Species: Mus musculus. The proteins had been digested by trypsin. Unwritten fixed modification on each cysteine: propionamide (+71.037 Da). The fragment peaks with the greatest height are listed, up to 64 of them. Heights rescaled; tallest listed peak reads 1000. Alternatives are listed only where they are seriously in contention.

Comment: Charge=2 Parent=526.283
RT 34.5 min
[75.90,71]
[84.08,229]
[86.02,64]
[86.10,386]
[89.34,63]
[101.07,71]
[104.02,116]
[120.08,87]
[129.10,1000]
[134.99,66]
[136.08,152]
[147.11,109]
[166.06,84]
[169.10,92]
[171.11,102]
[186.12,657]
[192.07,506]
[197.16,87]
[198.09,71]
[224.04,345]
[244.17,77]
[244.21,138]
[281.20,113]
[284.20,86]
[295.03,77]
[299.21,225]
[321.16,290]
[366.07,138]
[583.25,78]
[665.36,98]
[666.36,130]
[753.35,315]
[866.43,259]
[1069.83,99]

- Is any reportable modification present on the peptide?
  Modifications to report: none.

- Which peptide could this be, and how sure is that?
  GKIGLDFCK, 99%

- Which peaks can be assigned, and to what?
  147.11 y1
321.16 y2
583.25 y4
753.35 y6
866.43 y7
186.12 b2
299.21 b3
129.10 y1-H2O
169.10 b2-NH3
281.20 b3-H2O
171.11 int. IG
84.08 immonium K-NH3
86.10 immonium L/I
120.08 immonium F

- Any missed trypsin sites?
  1, after K2.